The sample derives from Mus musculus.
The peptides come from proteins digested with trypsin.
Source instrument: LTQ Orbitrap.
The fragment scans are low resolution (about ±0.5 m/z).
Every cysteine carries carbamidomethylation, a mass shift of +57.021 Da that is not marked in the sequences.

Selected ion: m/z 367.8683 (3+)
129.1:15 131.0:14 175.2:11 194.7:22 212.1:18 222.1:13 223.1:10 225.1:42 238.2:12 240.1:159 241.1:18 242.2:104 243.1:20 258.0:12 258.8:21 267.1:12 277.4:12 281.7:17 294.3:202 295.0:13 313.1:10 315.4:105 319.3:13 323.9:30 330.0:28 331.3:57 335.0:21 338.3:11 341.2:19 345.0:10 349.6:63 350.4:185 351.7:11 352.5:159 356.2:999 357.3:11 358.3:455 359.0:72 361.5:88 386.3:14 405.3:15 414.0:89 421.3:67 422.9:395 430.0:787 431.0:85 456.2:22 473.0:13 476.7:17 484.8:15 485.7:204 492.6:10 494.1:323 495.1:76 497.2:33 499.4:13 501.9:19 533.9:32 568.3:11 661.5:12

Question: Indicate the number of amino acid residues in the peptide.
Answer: The peptide is 9 residues long.

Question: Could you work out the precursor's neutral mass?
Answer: Mass (neutral) 1100.583 Da, computed as (m/z − 1.00728) × 3.

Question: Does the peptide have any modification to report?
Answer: No modifications to list.

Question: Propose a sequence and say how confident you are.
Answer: EQEQAQKLK
Assignment confidence: very strong, 99%

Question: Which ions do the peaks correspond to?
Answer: 240.1 is b2-H2O; 242.2 is y2-H2O; 258.8 is y4(2+); 294.3 is y5(2+); 358.3 is y6(2+); 414.0 is y7-H2O(2+); 422.9 is y7(2+); 497.2 is b4-H2O

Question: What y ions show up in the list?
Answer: y4, y5, y6 and y7.

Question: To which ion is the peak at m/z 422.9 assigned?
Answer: m/z 422.9 represents y7(2+), namely the last 7 residues (EQAQKLK), charge 2+.

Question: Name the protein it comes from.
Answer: SCY1-like protein 2 (Scyl2, Q8CFE4), residues 689 to 697.